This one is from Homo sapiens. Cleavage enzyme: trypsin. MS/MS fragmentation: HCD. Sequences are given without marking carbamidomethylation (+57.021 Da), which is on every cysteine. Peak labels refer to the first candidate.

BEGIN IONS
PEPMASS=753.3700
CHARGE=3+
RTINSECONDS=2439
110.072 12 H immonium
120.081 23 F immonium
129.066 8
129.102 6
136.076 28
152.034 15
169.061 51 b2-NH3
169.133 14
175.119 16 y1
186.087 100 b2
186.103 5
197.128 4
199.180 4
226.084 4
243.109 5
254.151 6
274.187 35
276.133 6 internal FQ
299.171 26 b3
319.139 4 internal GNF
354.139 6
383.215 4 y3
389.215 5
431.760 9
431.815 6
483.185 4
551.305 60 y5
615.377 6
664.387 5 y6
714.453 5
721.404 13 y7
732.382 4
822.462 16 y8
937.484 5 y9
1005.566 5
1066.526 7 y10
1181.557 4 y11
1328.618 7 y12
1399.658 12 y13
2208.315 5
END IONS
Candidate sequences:
* GQIIGNFQAFDEDTGLPAHAR at M+1	fairly high, 85%
Modified residues: none
Monoisotopic mass: 2256.0923 Da
Neutral mass: 2257.088 Da (M+1 peak)
Residues whose order the peaks leave open: G1-Q2, I4-Q8, P17-A18, H19-A20